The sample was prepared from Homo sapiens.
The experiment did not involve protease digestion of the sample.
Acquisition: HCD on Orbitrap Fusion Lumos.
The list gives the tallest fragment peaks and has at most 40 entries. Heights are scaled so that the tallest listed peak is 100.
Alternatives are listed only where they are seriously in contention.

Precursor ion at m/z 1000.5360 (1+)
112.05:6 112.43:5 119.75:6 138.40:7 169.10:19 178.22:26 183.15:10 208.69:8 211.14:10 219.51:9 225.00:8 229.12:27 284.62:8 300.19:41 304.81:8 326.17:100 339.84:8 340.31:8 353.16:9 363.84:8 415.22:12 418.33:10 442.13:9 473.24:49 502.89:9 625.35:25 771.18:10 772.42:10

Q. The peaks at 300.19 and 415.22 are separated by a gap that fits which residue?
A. For a gap of 115.03, the match is aspartate (D), with residue mass 115.03.

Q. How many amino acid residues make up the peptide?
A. Peptide length = 9 residues.

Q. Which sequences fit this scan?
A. VEFPLDPAL (99%)

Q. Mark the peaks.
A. y3 = 300.19, y4 = 415.22, y6 = 625.35, y7 = 772.42, b2 = 229.12, b4 = 473.24, int. PLD = 326.17

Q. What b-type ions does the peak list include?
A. b2 and b4.

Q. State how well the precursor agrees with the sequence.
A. The theoretical value, m/z 1000.5350, yields a relative error of +1.0 ppm.

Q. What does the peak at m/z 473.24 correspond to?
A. m/z 473.24 is b4: the first 4 residues (VEFP), charge 1+.

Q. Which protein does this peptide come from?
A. Pre-mRNA-splicing factor ATP-dependent RNA helicase PRP16 (DHX38, Q92620), residues 947 to 955.